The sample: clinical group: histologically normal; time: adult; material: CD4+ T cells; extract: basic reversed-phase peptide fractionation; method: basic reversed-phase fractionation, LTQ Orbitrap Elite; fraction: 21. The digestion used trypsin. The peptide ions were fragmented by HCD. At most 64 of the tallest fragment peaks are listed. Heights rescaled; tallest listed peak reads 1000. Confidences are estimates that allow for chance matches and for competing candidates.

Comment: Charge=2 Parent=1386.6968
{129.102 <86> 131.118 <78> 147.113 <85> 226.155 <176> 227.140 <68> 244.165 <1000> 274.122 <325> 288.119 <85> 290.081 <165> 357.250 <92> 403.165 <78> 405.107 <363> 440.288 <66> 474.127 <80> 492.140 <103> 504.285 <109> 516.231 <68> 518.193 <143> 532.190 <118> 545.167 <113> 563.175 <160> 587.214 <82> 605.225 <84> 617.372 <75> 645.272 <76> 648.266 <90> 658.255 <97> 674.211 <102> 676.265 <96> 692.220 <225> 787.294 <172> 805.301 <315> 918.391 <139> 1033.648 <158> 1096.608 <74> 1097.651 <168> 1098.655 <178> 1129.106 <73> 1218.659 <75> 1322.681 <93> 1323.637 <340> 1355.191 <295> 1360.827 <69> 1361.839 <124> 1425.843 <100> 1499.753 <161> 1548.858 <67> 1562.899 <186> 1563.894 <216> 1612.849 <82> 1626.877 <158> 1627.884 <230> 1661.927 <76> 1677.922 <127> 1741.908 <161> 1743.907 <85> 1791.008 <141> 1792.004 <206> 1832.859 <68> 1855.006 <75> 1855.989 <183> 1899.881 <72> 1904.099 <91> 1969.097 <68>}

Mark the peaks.
147.113 is y1 +K; 244.165 is y2 +P; 357.250 is y3 +I; 504.285 is y4 +M[Oxidation]; 617.372 is y5 +I; 1097.651 is y9; 1626.877 is y14; 1741.908 is y15 +D; 1855.006 is y16 +L; 274.122 is b2 +IC[Carbamidomethyl]; 403.165 is b3 +E; 518.193 is b4 +D; 605.225 is b5 +S; 676.265 is b6 +A; 805.301 is b7 +E; 918.391 is b8 +I; 129.102 is y1-H2O; 226.155 is y2-H2O; 227.140 is y2-NH3; 440.288 is y4-CH4SO; 1033.648 is y9-CH4SO; 1360.827 is y12-CH4SO; 1562.899 is y14-CH4SO; 1677.922 is y15-CH4SO; 1791.008 is y16-CH4SO; 1904.099 is y17-CH4SO; 587.214 is b5-H2O; 658.255 is b6-H2O; 787.294 is b7-H2O; 648.266 is a6; 288.119 is int SAE; 405.107 is int C[Carbamidomethyl]ED; 492.140 is int C[Carbamidomethyl]EDS; 1098.655 is y9 iso1; 1563.894 is y14-CH4SO iso1; 1627.884 is y14 iso1; 1792.004 is y16-CH4SO iso1

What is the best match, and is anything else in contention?
IC[Carbamidomethyl]EDSAEILDSDVLDRPLNIM[Oxidation]IPK
Confidence: 99%

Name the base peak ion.
The signal at m/z 244.165 corresponds to y2, namely the last 2 residues (PK), charge 1+.